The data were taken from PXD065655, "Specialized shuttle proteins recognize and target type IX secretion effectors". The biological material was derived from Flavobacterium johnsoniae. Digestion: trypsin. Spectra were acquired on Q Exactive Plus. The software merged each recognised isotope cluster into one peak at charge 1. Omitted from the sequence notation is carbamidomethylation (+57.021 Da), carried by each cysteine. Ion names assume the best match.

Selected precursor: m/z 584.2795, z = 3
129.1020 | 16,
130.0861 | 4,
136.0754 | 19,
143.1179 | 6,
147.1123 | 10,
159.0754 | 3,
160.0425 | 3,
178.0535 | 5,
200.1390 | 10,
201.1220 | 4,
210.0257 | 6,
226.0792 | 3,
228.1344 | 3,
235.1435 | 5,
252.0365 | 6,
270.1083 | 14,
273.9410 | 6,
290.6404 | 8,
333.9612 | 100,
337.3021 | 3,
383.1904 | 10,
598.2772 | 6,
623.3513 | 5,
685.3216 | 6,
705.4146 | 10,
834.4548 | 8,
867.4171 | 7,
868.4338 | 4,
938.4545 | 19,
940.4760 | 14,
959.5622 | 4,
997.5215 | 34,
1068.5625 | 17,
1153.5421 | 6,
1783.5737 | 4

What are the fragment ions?
y8 (938.4545), Imm-Y (136.0754), y1-H2O (129.1020), b3 (270.1083), b4 (383.1904), y1 (147.1123), y7 (867.4171), y10 (1153.5421), b6 (598.2772), b7 (685.3216), y5 (623.3513), y1-NH3 (130.0861)

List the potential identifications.
PGDISQSQADEANYKK 99%

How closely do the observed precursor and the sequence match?
Theoretical m/z = 584.2796, thus error = -0.2 ppm.

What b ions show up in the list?
b3, b4, b6 and b7.